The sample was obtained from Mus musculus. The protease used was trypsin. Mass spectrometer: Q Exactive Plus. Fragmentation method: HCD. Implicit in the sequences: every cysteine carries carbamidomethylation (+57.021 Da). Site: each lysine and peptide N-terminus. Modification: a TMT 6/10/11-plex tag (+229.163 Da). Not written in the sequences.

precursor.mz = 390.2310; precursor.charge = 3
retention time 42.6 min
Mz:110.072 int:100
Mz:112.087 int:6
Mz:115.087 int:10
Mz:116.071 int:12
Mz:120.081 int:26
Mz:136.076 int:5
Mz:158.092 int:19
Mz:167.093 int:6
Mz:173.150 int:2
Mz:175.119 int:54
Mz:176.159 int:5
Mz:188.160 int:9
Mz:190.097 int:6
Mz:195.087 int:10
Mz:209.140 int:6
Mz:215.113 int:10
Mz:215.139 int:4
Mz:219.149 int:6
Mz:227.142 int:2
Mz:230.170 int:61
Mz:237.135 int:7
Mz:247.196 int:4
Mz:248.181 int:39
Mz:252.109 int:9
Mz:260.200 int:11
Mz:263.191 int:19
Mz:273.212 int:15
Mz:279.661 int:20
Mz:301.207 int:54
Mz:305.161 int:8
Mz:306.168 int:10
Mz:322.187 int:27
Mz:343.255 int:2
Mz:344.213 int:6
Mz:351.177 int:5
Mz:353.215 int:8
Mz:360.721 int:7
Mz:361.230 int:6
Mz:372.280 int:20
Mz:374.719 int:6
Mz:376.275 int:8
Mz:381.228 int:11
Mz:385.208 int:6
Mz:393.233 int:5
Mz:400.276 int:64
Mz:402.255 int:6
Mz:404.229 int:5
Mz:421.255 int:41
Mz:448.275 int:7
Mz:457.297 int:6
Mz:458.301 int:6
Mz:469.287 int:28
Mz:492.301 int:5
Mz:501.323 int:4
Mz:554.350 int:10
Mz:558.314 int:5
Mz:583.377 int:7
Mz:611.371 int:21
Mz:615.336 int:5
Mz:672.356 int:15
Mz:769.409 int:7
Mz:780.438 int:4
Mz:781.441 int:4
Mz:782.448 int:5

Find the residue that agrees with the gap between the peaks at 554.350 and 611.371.
The gap is 57.021, which matches glycine (G), residue mass 57.021.

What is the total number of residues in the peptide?
Residue count: 9.

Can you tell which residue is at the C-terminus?
Arginine (R)

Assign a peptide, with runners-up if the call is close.
AVPGGHVFR, 99%

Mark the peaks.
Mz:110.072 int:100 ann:imm H
Mz:112.087 int:6 ann:imm R-NH3
Mz:115.087 int:10 ann:n/a
Mz:116.071 int:12 ann:n/a
Mz:120.081 int:26 ann:imm F
Mz:136.076 int:5 ann:n/a
Mz:158.092 int:19 ann:y1-NH3
Mz:167.093 int:6 ann:GH-CO internal
Mz:173.150 int:2 ann:n/a
Mz:175.119 int:54 ann:y1
Mz:176.159 int:5 ann:n/a
Mz:188.160 int:9 ann:n/a
Mz:190.097 int:6 ann:n/a
Mz:195.087 int:10 ann:GH internal
Mz:209.140 int:6 ann:HV-CO internal
Mz:215.113 int:10 ann:n/a
Mz:215.139 int:4 ann:n/a
Mz:219.149 int:6 ann:n/a
Mz:227.142 int:2 ann:n/a
Mz:230.170 int:61 ann:tag ion
Mz:237.135 int:7 ann:HV internal
Mz:247.196 int:4 ann:n/a
Mz:248.181 int:39 ann:n/a
Mz:252.109 int:9 ann:GGH internal
Mz:260.200 int:11 ann:n/a
Mz:263.191 int:19 ann:n/a
Mz:273.212 int:15 ann:a1
Mz:279.661 int:20 ann:y4(2+)
Mz:301.207 int:54 ann:b1
Mz:305.161 int:8 ann:y2-NH3
Mz:306.168 int:10 ann:n/a
Mz:322.187 int:27 ann:y2
Mz:343.255 int:2 ann:n/a
Mz:344.213 int:6 ann:n/a
Mz:351.177 int:5 ann:GGHV internal
Mz:353.215 int:8 ann:n/a
Mz:360.721 int:7 ann:n/a
Mz:361.230 int:6 ann:n/a
Mz:372.280 int:20 ann:a2
Mz:374.719 int:6 ann:b6(2+)
Mz:376.275 int:8 ann:n/a
Mz:381.228 int:11 ann:n/a
Mz:385.208 int:6 ann:y7(2+)
Mz:393.233 int:5 ann:n/a
Mz:400.276 int:64 ann:b2
Mz:402.255 int:6 ann:n/a
Mz:404.229 int:5 ann:y3-NH3
Mz:421.255 int:41 ann:y3
Mz:448.275 int:7 ann:n/a
Mz:457.297 int:6 ann:n/a
Mz:458.301 int:6 ann:n/a
Mz:469.287 int:28 ann:n/a
Mz:492.301 int:5 ann:n/a
Mz:501.323 int:4 ann:n/a
Mz:554.350 int:10 ann:b4
Mz:558.314 int:5 ann:y4
Mz:583.377 int:7 ann:a5
Mz:611.371 int:21 ann:b5
Mz:615.336 int:5 ann:y5
Mz:672.356 int:15 ann:y6
Mz:769.409 int:7 ann:y7
Mz:780.438 int:4 ann:n/a
Mz:781.441 int:4 ann:n/a
Mz:782.448 int:5 ann:n/a

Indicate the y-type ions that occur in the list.
y1, y2, y3, y4, y5, y6 and y7.